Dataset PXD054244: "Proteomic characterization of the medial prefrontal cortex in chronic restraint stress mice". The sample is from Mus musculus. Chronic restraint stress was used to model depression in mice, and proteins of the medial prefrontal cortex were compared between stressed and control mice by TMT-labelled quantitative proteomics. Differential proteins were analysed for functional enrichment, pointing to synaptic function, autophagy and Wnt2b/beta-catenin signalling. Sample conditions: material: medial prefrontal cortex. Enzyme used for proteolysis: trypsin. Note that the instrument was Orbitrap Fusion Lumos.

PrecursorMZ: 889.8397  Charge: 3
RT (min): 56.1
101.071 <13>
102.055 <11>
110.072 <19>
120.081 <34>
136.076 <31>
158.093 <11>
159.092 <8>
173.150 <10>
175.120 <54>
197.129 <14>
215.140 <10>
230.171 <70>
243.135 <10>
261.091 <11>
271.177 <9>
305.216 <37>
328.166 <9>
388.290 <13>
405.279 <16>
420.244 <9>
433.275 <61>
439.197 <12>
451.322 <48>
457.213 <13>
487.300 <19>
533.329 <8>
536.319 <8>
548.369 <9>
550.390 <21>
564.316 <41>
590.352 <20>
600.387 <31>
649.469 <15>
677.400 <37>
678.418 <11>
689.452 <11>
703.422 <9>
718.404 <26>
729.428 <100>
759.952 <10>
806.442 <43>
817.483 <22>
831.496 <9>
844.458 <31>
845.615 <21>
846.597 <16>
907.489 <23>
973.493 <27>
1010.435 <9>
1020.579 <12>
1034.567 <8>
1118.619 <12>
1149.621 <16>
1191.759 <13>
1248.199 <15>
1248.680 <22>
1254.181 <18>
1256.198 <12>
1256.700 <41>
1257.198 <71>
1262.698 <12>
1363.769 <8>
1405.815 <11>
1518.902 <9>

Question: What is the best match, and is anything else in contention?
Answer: [TMTpro]-QMLETLELK[TMTpro]EDEIAQLR
Estimated confidence: high, 99%

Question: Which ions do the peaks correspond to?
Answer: 729.428 y6, 433.275 b1, 175.120 y1, 806.442 b4, 564.316 b2, 305.216 intact tag, 677.400 b3, 600.387 y5, 844.458 y7, 973.493 y8, 907.489 b5, 487.300 y4, 1149.621 b7, 405.279 a1, 197.129 int. TL-H2O, 101.071 imm Q, 1262.698 b8, 1020.579 b6, 102.055 imm E, 158.093 y1-NH3, 1405.815 y9, 215.140 int. TL, 243.135 int. LE, 759.952 y10^2, 271.177 y2-NH3, 1518.902 y10, 1034.567 b12^2, 536.319 a2